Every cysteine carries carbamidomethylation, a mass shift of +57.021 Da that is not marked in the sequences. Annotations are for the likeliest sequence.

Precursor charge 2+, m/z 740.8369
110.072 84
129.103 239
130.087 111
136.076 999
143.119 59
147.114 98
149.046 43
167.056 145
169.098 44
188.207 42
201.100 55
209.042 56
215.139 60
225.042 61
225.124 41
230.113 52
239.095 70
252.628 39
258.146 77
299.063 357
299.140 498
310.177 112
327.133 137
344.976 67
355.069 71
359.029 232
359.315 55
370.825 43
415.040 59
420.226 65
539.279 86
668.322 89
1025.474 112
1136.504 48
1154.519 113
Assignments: 129.10 (y1-H2O+), 130.09 (y1-NH3+), 136.08 (immonium Y), 147.11 (y1+), 230.11 (int. TQ), 258.15 (int. KE), 299.14 (a2+), 310.18 (y2+), 327.13 (b2+), 420.23 (y3-H2O+), 539.28 (y4+), 668.32 (y5+), 1025.47 (y8+), 1136.50 (y9-H2O+), 1154.52 (y9+)
Best hit: YYEDNKETQYK (99%)
Modifications: none | Theoretical neutral mass: 1479.6518 Da | Error: +5.0 ppm | Bond coverage: 6 of 10 | Order not shown by the fragments: D4-K6, T8-Q9

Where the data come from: The study covers Candidatus Kuenenia stuttgartensis and Candidatus Brocadia sapporoensis. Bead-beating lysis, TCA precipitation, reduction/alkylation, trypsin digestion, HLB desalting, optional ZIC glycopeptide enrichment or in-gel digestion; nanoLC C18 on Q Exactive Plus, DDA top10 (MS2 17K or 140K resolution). Sample conditions: material: enrichment culture biomass. The digesting enzyme was trypsin. Ion dissociation was performed by HCD.